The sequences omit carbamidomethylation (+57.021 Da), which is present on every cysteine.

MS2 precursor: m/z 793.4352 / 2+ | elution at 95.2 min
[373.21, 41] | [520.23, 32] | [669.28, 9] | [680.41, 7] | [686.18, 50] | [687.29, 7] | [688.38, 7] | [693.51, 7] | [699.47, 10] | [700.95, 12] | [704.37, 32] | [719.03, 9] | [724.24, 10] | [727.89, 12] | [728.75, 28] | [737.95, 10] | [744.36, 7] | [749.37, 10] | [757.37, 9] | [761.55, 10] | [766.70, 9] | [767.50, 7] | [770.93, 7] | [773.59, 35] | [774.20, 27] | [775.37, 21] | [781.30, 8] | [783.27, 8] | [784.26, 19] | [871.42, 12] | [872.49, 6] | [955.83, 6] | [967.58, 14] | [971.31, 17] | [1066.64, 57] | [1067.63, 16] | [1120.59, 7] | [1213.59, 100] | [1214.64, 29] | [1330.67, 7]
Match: RVPIVN(deam)SSLVM(ox)PSGL
Confidence: 95%
Mass error: +0.8 ppm
Intensity explained: 49%
Bonds covered: 8 of 14
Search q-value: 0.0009
From protein: Low-density lipoprotein receptor-related protein 2 (LRP2, P98164)
Position in protein: 2542-2556
Organism: Homo sapiens
Measured neutral mass: 1584.856 Da
Residues the ladder does not order: R1-V2, P3-I4, V5-N6, S7-L9, P12-S13
Peak annotations: {"y4": 373.21, "y5": 520.23, "b6": 680.41, "b13++": 699.47, "b14++": 727.89, "b7-H2O": 749.37, "p-H2O++": 784.26, "b9": 967.58, "b10": 1066.64, "b10 isotope": 1067.63, "y11": 1120.59, "b11": 1213.59, "b11 isotope": 1214.64, "y13": 1330.67}

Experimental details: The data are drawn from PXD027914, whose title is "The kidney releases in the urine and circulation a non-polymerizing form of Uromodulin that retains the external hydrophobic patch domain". The sample was taken from Homo sapiens. Recorded for this sample: method: Orbitrap Fusion Lumos, chymotrypsin digest, CID. Proteins were digested with chymotrypsin. The technique used to fragment the peptides was CID. Fragments were measured at unit resolution, so match them within 0.5 m/z.